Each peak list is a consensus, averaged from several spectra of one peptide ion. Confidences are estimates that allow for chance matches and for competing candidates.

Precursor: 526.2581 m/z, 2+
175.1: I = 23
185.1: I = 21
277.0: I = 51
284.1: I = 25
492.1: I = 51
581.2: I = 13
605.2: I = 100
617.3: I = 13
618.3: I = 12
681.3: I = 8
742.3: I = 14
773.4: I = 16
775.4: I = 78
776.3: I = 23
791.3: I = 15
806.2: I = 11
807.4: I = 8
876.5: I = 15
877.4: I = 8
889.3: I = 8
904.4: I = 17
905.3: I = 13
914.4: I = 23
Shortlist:
1. M[Oxidation]EAVLSETR, 99%
PTMs: oxidation on M1
Elemental formula: C42H74N12O17S
Calculated mass: 1050.5016 Da
Share of listed intensity explained: 63%
Cleavages seen: 6 of 8
Stretches of unproven order: A3-V4, S6-E7
Peak identities:
175.1: y1 +R
492.1: y4 +SET
605.2: y5 +L
775.4: y7 +AV
904.4: y8 +E
277.0: b2 +M[Oxidation]E
776.3: b7
905.3: y8 isotope

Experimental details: Derived from Zea mays. The fragmentation method was HCD. Low-resolution MS/MS; allow 0.5 m/z on fragment masses.